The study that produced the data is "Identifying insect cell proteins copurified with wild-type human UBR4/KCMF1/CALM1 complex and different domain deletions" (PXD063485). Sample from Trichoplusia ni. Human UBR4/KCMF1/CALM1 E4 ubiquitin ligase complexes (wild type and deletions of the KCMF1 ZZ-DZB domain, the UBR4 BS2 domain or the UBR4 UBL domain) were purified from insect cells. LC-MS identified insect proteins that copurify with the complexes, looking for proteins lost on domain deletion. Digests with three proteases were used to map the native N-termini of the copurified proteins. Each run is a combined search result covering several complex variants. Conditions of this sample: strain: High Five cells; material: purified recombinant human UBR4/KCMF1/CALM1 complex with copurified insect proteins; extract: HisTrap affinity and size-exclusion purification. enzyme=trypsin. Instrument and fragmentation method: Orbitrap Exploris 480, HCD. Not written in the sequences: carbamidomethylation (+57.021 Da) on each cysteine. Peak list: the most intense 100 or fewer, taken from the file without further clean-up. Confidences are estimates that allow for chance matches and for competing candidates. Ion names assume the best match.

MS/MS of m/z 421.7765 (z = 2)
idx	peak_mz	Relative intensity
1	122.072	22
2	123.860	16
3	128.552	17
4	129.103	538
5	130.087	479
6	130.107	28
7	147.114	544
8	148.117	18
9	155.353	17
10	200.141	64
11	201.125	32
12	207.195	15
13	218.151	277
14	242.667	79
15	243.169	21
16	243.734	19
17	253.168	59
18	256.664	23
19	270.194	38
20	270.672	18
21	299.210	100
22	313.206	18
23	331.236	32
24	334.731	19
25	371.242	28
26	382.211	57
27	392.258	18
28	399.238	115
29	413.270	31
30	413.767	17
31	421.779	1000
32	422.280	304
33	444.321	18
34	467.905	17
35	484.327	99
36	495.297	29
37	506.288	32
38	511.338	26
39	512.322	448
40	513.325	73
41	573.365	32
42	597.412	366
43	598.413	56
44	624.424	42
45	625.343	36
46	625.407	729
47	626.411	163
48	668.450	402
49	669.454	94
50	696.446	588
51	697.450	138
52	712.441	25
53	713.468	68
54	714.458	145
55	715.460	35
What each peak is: y1 +K (147.114), y2 +A (218.151), y3 +L (331.236), y4 +L (444.321), y5 +E (573.365), b2 +LR (270.194), b3 +E (399.238), b4 +L (512.322), b4²⁺ (256.664), b5 +L (625.407), b5²⁺ (313.206), b6 +A (696.446), y1-H2O (129.103), y1-NH3 (130.087), y2-H2O (200.141), y2-NH3 (201.125), y6-NH3 (712.441), b2-NH3 (253.168), b3-NH3 (382.211), b4-NH3 (495.297), a3 (371.242), a4 (484.327), a5 (597.412), a6 (668.450), p-NH3²⁺ (413.270), p²⁺ (421.779), y1-H2O iso1 (130.107), y1 iso1 (148.117), p²⁺ iso1 (422.280), b4 iso1 (513.325), a5 iso1 (598.413), b5 iso1 (626.411), a6 iso1 (669.454), b6 iso1 (697.450)
Suggested sequence: LRELLAK, almost certain
Molecular formula: C38H71N11O10
Calculated monoisotopic mass: 841.5385 Da
Precursor mass error: -0.1 ppm
Explained intensity: 90%
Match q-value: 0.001
Measured neutral mass: 841.538 Da
Order not shown by the fragments: L1-R2